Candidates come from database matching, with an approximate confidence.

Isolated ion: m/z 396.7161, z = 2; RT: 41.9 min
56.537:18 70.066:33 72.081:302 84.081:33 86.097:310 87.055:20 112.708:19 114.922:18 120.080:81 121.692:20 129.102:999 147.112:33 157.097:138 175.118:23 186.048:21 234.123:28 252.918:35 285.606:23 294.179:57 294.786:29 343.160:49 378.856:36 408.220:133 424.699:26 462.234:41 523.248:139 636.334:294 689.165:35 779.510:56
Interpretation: GVLDNFK, probability 99%
Mods: none | Elemental formula: C36H57N9O11 | Monoisotopic mass: 791.4178 Da | Precursor mass error: -0.1 ppm | Precursor neutral mass: 791.418 Da | Order not fixed by the main ion series: G1-V2
Fragment assignments: {"147.112": "y1", "294.179": "y2", "408.220": "y3", "523.248": "y4", "636.334": "y5", "157.097": "b2", "129.102": "a2", "343.160": "internal-LDN", "72.081": "immonium V", "84.081": "immonium K-NH3", "86.097": "immonium L/I", "87.055": "immonium N", "120.080": "immonium F"}

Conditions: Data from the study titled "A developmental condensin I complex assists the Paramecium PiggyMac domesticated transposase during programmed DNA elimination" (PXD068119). Sample origin: Paramecium tetraurelia. Digestion enzyme: trypsin. Instrument for these spectra: timsTOF Pro 2.